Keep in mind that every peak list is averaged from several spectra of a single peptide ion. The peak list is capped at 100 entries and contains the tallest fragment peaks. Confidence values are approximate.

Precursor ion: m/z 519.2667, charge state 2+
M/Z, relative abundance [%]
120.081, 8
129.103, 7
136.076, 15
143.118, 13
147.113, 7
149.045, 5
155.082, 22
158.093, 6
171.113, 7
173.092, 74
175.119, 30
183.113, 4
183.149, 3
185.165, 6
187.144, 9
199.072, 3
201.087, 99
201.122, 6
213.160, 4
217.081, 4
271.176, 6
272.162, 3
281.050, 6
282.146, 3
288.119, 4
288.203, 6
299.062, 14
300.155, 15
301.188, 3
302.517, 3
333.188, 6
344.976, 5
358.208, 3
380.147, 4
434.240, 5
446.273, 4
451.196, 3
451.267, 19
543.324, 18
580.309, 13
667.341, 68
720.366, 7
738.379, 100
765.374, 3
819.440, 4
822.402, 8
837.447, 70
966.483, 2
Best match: AEVASEYLR
Assignment confidence: confident, 99%
Bond coverage: 8 of 8
From protein: Single-stranded DNA-binding protein (ssb, P0AGE0)
Protein's organism: Escherichia coli
Order not fixed by the main ion series: none
Fragment ions: imm Y (136.076), int(VA-28) (143.118), y1-17 (158.093), int(VA) (171.113), a2 (173.092), y1 (175.119), int(SE-18) (199.072), b2 (201.087), int(SE) (217.081), y2-17 (271.176), a3 (272.162), b3-18 (282.146), int(ASE) (288.119), y2 (288.203), b3 (300.155), int(SEY) (380.147), y3-17 (434.240), y3 (451.267), y4 (580.309), y5 (667.341), y6-18 (720.366), y6 (738.379), y7-18 (819.440), y7 (837.447), y8 (966.483)

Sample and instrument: The specimen is from Escherichia coli. These are HCD spectra.